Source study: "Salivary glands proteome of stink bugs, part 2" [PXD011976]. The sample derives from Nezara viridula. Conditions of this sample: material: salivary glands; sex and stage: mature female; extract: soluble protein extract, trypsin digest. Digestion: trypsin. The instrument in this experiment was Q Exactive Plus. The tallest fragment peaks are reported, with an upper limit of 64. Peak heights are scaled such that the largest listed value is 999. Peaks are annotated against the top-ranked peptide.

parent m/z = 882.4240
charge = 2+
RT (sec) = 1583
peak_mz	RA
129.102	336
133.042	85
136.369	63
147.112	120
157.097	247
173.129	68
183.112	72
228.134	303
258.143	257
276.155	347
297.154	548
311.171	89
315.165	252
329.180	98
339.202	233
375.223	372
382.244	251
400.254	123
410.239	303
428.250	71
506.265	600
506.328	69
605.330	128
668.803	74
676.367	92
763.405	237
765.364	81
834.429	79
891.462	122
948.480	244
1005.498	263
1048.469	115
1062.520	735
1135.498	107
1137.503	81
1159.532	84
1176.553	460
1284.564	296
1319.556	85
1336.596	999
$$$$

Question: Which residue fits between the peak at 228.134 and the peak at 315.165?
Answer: The residue mass of serine (S) is 87.032, which matches the gap of 87.031.

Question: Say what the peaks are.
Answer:
a2: 129.102
immonium C(cam): 133.042
y1: 147.112
b2: 157.097
b3: 228.134
y2-H2O: 258.143
y2: 276.155
b4-H2O: 297.154
b4: 315.165
internal-ASAV: 329.180
y3: 375.223
a5: 400.254
b5-H2O: 410.239
b5: 428.250
y4: 506.265
y5: 605.330
y14++: 668.803
y6: 676.367
y7: 763.405
y8: 834.429
y9: 891.462
y10: 948.480
y11: 1005.498
y12: 1062.520
y13: 1176.553
y14-NH3: 1319.556
y14: 1336.596

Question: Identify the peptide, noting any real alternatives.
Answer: GVASIC(+57.02)NGGGGASAVMVEK
Confidence: confident, 99%

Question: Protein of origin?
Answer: acetyl-CoA C-acetyltransferase (NEZAVI_LOCUS11436, A0A9P0MTE5), residues 393 to 411.